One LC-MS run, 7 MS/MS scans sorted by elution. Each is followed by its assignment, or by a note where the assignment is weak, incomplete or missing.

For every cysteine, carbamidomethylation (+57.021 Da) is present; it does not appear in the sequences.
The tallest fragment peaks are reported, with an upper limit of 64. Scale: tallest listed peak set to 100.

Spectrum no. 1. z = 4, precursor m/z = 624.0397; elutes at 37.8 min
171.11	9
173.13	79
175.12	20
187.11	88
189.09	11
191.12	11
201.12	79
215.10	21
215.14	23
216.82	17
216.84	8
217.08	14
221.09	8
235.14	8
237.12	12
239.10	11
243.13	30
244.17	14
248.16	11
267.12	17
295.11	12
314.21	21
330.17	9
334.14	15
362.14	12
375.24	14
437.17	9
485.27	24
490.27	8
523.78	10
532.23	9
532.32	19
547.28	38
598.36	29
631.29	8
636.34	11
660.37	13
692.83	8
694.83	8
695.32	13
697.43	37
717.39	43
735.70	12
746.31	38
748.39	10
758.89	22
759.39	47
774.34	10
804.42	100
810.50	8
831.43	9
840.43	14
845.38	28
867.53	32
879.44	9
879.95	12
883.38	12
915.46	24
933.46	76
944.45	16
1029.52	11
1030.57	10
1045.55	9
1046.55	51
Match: KGCEGVDVVYTDSWM(+15.99)SYHITK via the M+2 peak (weak)
Annotated peaks:
- y2+, 248.16
- y6+, 748.39
- y12++, 774.34
- b6+, 631.29
- b7+, 746.31
- b8+, 845.38
- b9+, 944.45
- y7-CH4SO+, 831.43

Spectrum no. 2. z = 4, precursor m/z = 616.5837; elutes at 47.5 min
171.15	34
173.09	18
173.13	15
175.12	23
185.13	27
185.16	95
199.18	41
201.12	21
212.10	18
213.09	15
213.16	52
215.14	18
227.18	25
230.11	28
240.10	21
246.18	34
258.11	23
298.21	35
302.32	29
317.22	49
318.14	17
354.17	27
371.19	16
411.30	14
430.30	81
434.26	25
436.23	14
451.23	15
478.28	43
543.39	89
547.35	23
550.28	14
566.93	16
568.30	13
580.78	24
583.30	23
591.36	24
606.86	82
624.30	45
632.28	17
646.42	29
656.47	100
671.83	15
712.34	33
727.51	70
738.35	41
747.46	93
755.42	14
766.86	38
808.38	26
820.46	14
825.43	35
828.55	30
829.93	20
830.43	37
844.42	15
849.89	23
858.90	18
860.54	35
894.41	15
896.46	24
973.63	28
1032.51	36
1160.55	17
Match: VLLDHEHGMQSLDGTTALILAVK via the M+2 peak (very strong)
Cleavages seen: 14 of 22
Annotated peaks:
- y2+, 246.18
- y3+, 317.22
- y4+, 430.30
- y5+, 543.39
- y6+, 656.47
- y7+, 727.51
- y8+, 828.55
- b2+, 213.16
- b7+, 844.42
- b8++, 451.23
- b10+, 1160.55
- b10++, 580.78
- b11++, 624.30
- b13++, 738.35
- b14++, 766.86
- b12-H2O++, 671.83
- b15-H2O++, 808.38
- b16-H2O++, 858.90
- b17-H2O++, 894.41
- a2+, 185.16
- int TA, 173.09
- int SL-CO, 173.13
- int AL, 185.13
- int LL-CO, 199.18
- int SL, 201.12
- int LL, 227.18
- int ALI, 298.21
- int ALIL, 411.30

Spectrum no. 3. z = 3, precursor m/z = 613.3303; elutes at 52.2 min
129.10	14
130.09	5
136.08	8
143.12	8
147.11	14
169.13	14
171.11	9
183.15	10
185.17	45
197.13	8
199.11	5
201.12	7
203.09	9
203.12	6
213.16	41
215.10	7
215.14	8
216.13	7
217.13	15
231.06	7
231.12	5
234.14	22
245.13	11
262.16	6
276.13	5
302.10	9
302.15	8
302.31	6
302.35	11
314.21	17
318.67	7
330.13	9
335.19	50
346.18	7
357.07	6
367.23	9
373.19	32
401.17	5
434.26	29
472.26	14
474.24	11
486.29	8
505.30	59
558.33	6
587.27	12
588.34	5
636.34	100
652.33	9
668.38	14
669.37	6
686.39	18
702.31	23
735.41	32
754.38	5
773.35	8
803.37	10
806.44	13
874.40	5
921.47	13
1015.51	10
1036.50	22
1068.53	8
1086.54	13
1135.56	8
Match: ILTPFQVDDAVMAVTSK via the M+3 peak (strong)
Cleavages seen: 12 of 16 | Species: Giardia duodenalis
Annotated peaks:
- y1+, 147.11
- y2+, 234.14
- y3+, 335.19
- y4+, 434.26
- y5+, 505.30
- y6+, 636.34
- y6++, 318.67
- y7+, 735.41
- y8+, 806.44
- y9+, 921.47
- y10+, 1036.50
- y11+, 1135.56
- y14++, 754.38
- y1-H2O+, 129.10
- y1-NH3+, 130.09
- y2-H2O+, 216.13
- int AV-CO, 143.12
- int AV, 171.11
- int LT-H2O, 197.13
- int TP, 199.11
- int VT, 201.12
- int MA, 203.09
- int VM-CO, 203.12
- int VD, 215.10
- int LT, 215.14
- int PF-CO, 217.13
- int DD, 231.06
- int VM, 231.12
- int PF, 245.13
- int FQ, 276.13
- int DDA, 302.10
- int AVM, 302.15
- int VDD, 330.13
- int TPF, 346.18
- int PFQ, 373.19
- int PFQV, 472.26
- int TPFQ, 474.24
- int PFQVDD, 702.31

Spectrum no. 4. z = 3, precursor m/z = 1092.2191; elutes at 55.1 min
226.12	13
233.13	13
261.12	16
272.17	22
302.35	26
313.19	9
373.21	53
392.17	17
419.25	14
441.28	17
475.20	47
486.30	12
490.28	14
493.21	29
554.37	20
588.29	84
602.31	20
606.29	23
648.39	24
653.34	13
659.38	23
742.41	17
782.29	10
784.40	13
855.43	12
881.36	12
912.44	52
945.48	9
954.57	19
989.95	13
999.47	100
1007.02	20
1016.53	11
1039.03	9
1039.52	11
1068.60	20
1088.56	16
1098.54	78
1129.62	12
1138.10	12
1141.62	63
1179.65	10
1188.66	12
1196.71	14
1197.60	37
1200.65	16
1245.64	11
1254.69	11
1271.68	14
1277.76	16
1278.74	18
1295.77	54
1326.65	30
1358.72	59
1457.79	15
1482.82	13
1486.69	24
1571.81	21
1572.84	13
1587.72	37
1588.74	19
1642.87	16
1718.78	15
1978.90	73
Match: KAQILTEGLNKVPYMTCEVVSGAMYAFPR via the M+1 peak (very strong)
Cleavages seen: 20 of 28
Annotated peaks:
- y2+, 272.17
- y3+, 419.25
- y4+, 490.28
- y5+, 653.34
- y7+, 855.43
- y8+, 912.44
- y9+, 999.47
- y10+, 1098.54
- y11+, 1197.60
- y12+, 1326.65
- y13+, 1486.69
- y14+, 1587.72
- y15+, 1718.78
- y17+, 1978.90
- y17++, 989.95
- b4+, 441.28
- b5+, 554.37
- b9+, 954.57
- b10+, 1068.60
- b11+, 1196.71
- b12+, 1295.77
- b12++, 648.39
- b18++, 1039.03
- b19++, 1088.56
- b20++, 1138.10
- b23++, 1245.64
- b12-H2O+, 1277.76
- b12-NH3+, 1278.74
- int PY-CO, 233.13
- int PY, 261.12
- int AQI, 313.19
- int PYM, 392.17
- int PYMT, 493.21
- int PYMTCE, 782.29

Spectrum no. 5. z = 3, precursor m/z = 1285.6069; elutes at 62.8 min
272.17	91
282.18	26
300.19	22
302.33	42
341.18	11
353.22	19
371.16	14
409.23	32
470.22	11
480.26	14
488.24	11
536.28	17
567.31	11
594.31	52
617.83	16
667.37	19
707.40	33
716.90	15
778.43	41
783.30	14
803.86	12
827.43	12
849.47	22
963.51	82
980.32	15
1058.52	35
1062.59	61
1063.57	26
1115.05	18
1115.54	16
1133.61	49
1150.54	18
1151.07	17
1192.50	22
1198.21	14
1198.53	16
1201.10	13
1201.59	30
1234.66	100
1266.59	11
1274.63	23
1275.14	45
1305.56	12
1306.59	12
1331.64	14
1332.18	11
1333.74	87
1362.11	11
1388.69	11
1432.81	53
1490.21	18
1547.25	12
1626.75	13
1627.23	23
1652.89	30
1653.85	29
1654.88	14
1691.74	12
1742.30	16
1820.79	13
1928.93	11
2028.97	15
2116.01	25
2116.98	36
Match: VISATECNDSDIFTAISTCDGYVVTAVNAAINAHPR via the M+2 peak (moderate); alternatively VISATECN(+0.98)DSDIFTAISTCDGYVVTAVNAAINAHPR via the M+1 peak (very weak)
Annotated peaks (first sequence):
- y2+, 272.17
- y3+, 409.23
- y4+, 480.26
- y5+, 594.31
- y6+, 707.40
- y7+, 778.43
- y8+, 849.47
- y9+, 963.51
- y10+, 1062.59
- y11+, 1133.61
- y11++, 567.31
- y12+, 1234.66
- y12++, 617.83
- y13+, 1333.74
- y13++, 667.37
- y14+, 1432.81
- y14++, 716.90
- y16+, 1652.89
- y19+, 2028.97
- y20+, 2116.01
- y20++, 1058.52
- y21++, 1115.05
- y23++, 1201.10
- y24++, 1274.63
- y26++, 1388.69
- y30++, 1626.75
- b3+, 300.19
- b11+, 1192.50
- b12+, 1305.56
- b3-H2O+, 282.18
- b4-H2O+, 353.22

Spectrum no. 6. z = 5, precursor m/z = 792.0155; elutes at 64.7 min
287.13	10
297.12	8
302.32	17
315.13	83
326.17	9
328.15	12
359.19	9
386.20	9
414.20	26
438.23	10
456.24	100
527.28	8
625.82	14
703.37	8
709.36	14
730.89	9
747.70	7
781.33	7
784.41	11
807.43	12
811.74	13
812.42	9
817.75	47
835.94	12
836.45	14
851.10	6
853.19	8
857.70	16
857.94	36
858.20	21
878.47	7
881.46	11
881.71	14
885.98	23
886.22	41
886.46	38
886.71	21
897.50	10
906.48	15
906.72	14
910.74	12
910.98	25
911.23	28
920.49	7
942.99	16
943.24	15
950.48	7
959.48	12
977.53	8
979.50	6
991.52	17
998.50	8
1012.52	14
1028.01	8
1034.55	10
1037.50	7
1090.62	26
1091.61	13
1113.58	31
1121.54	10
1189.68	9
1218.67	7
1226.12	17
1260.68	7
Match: DAGAVLSQIEHVLAVPIDAHSCPLPLHTDLSLQPPDK via the M+2 peak (strong); alternatively DAGAVLSQ(+0.98)IEHVLAVPIDAHSCPLPLHTDLSLQPPDK via the M+1 peak (very weak)
Cleavages seen: 15 of 36
Annotated peaks (first sequence):
- y3+, 359.19
- y4+, 456.24
- y8+, 897.50
- y9+, 1012.52
- y10+, 1113.58
- y11++, 625.82
- y13++, 730.89
- y17++, 959.48
- y18++, 1028.01
- y19+++, 709.36
- y20+++, 747.70
- y22++, 1226.12
- y22+++, 817.75
- b4+, 315.13
- b5+, 414.20
- b6+, 527.28
- y4-H2O+, 438.23
- y17-H2O++, 950.48
- b4-H2O+, 297.12
- b18-NH3++, 906.48
- a4+, 287.13
- a5+, 386.20
- int PID, 326.17

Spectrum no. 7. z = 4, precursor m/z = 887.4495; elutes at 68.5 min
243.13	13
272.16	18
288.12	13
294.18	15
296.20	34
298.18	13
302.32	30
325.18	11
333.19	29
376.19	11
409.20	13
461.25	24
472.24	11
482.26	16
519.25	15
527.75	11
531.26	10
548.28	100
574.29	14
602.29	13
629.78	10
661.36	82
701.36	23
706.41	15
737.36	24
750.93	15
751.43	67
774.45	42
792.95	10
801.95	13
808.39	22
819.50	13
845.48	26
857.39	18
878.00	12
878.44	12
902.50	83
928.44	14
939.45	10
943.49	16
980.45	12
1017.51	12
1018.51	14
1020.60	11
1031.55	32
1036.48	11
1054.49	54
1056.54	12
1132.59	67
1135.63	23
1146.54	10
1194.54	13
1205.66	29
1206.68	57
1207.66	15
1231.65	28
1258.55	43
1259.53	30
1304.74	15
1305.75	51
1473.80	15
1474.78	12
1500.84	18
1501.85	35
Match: GM(+15.99)PTAHFVANTDPASFAQVIELVTEGAILSQGTR via the M+2 peak (moderate); alternatively GM(+15.99)PTAHFVANTDPASFAQ(+0.98)VIELVTEGAILSQGTR via the M+1 peak (very weak)
Annotated peaks (first sequence):
- y3+, 333.19
- y4+, 461.25
- y5+, 548.28
- y6+, 661.36
- y7+, 774.45
- y8+, 845.48
- y9+, 902.50
- y10+, 1031.55
- y11+, 1132.59
- y12+, 1231.65
- y14+, 1473.80
- b8+, 857.39
- b9+, 928.44
- b12+, 1258.55
- b12++, 629.78
- b20++, 1036.48
- y5-NH3+, 531.26
- int IE, 243.13
- int TEG, 288.12
- int PASFAQ, 602.29

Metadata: The sample was obtained from Giardia duodenalis assemblage B. The sample: strain: WBC6; material: trophozoites; genotype: wild type (untransfected); medium: modified TYI-S-33. Digestion protease: trypsin. The fragmentation method was HCD, and the measurements were made on Q Exactive HF.